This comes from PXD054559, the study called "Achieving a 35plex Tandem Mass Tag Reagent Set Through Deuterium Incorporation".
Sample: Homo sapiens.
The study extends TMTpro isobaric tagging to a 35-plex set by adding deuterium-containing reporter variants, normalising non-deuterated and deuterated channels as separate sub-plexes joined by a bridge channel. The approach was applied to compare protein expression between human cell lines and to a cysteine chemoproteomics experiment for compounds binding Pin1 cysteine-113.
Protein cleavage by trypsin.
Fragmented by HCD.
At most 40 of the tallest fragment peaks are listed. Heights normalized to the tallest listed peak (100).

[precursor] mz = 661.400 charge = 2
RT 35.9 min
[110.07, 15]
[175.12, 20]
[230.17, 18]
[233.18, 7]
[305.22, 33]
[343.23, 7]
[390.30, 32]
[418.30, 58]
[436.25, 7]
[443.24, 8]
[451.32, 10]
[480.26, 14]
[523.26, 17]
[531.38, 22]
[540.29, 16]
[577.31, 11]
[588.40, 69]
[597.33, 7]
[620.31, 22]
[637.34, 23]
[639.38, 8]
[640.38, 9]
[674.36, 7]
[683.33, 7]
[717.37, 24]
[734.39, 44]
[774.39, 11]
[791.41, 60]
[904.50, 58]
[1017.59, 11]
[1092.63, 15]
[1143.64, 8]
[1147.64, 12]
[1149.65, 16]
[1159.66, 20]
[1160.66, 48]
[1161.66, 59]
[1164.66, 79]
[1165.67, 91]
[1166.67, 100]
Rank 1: [TMTpro]-LLGPPPPGGGR (99%)
PTMs: a TMTpro tag on the N-terminus; Molecular formula: C54[13C]7H101N15[15N]2O15; Monoisotopic mass: 1320.7839 Da; Share of listed intensity explained: 47%; Cleavages seen: 7 of 10; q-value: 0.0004
Marked peaks:
[110.07, 15] [unassigned]
[175.12, 20] [y1]
[230.17, 18] [unassigned]
[233.18, 7] [unassigned]
[305.22, 33] [tag ion]
[343.23, 7] [unassigned]
[390.30, 32] [a1]
[418.30, 58] [b1]
[436.25, 7] [unassigned]
[443.24, 8] [y5]
[451.32, 10] [unassigned]
[480.26, 14] [unassigned]
[523.26, 17] [y6-17]
[531.38, 22] [b2]
[540.29, 16] [y6]
[577.31, 11] [unassigned]
[588.40, 69] [b3]
[597.33, 7] [unassigned]
[620.31, 22] [y7-17]
[637.34, 23] [y7]
[639.38, 8] [unassigned]
[640.38, 9] [unassigned]
[674.36, 7] [unassigned]
[683.33, 7] [unassigned]
[717.37, 24] [y8-17]
[734.39, 44] [y8]
[774.39, 11] [y9-17]
[791.41, 60] [y9]
[904.50, 58] [y10]
[1017.59, 11] [unassigned]
[1092.63, 15] [unassigned]
[1143.64, 8] [unassigned]
[1147.64, 12] [unassigned]
[1149.65, 16] [unassigned]
[1159.66, 20] [unassigned]
[1160.66, 48] [unassigned]
[1161.66, 59] [unassigned]
[1164.66, 79] [unassigned]
[1165.67, 91] [unassigned]
[1166.67, 100] [unassigned]